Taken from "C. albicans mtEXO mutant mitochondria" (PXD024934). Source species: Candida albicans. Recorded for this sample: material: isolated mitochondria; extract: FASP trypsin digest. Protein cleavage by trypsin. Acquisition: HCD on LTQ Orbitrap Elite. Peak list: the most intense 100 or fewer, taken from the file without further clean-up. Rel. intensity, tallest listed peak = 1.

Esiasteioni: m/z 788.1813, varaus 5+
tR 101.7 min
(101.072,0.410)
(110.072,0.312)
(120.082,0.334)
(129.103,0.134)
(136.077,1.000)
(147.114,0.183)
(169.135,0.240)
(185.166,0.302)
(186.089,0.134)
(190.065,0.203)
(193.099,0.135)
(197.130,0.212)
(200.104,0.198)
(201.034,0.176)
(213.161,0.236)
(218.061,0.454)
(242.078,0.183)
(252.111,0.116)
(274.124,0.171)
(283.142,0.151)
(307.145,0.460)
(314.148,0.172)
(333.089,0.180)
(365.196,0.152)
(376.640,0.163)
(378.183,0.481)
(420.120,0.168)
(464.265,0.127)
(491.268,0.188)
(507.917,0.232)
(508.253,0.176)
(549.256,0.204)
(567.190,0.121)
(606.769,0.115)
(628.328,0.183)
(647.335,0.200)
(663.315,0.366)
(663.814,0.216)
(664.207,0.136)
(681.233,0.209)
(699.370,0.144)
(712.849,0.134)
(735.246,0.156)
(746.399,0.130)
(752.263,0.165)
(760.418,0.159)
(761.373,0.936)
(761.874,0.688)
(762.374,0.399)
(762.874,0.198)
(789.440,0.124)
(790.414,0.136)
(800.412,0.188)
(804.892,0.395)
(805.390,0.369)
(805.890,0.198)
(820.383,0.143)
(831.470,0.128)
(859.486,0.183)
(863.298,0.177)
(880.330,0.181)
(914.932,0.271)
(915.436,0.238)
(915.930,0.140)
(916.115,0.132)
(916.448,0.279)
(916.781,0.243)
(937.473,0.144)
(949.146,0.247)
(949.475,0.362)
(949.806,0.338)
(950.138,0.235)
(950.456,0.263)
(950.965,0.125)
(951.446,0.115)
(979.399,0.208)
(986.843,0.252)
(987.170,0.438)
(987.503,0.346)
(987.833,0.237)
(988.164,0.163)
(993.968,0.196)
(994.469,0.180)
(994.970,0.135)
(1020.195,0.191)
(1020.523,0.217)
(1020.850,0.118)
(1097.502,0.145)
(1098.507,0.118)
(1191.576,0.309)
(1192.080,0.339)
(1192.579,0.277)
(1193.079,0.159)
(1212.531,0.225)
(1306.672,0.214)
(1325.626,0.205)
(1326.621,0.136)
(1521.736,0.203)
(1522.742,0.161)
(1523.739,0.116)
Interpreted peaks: 147.114 y1 | 307.145 y2 | 378.183 y3 | 491.268 y4 | 628.328 y5 | 699.370 y6 | 800.412 y7 | 937.473 y8 | 1097.502 y9 | 549.256 y9++ | 1212.531 y10 | 606.769 y10++ | 1325.626 y11 | 663.315 y11++ | 712.849 y12++ | 1521.736 y13 | 761.373 y13++ | 507.917 y13+++ | 804.892 y14++ | 914.932 y16++ | 950.456 y17++ | 993.968 y18++ | 1191.576 y22++ | 916.115 y25+++ | 949.146 y26+++ | 986.843 y27+++ | 218.061 b2 | 333.089 b3 | 420.120 b4 | 567.190 b5 | 681.233 b6 | 880.330 b8 | 979.399 b9 | 129.103 y1-H2O | 664.207 b6-NH3 | 735.246 b7-NH3 | 863.298 b8-NH3 | 190.065 a2 | 169.135 int(PV-CO) | 185.166 int(VI-CO) | 186.089 int(NA) | 197.130 int(PV) | 200.104 int(AQ) | 213.161 int(VI) | 252.111 int(NH) | 283.142 int(PGQ) | 314.148 int(NAQ) | 365.196 int(LNH) | 464.265 int(VLNH) | 101.072 imm. Q | 110.072 imm. H | 120.082 imm. F | 136.077 imm. Y | 508.253 y13+++ isotope | 663.814 y11++ isotope | 761.874 y13++ isotope | 762.374 y13++ 2nd isotope | 762.874 y13++ 3rd isotope | 805.390 y14++ isotope | 805.890 y14++ 2nd isotope | 915.436 y16++ isotope | 915.930 y16++ 2nd isotope | 916.448 y25+++ isotope | 916.781 y25+++ 2nd isotope | 949.475 y26+++ isotope | 949.806 y26+++ 2nd isotope | 950.138 y26+++ 3rd isotope | 950.965 y17++ isotope | 987.170 y27+++ isotope | 987.503 y27+++ 2nd isotope | 987.833 y27+++ 3rd isotope | 994.469 y18++ isotope | 994.970 y18++ 2nd isotope | 1098.507 y9 isotope | 1192.080 y22++ isotope | 1192.579 y22++ 2nd isotope | 1193.079 y22++ 3rd isotope | 1326.621 y11 isotope | 1522.742 y13 isotope | 1523.739 y13 2nd isotope
What it could be: {"GC[+57.0215]DSFNAQVIVLNHPGQISAGYSPVLDC[+57.0215]HTAHIAC[+57.0215]K": 0.99}
Chemical formula: C169H262N50O53S3; Monoisotopic mass: 3935.8505 Da; Mass error: +5.0 ppm; Intensity explained: 86%; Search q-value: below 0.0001; Source protein: Elongation factor 1-alpha 1 (TEF1, P0CY35); Organism: Candida albicans; Residues whose order the peaks leave open: G1-C2, A7-Q8, L12-H14, P15-I18, G21-Y22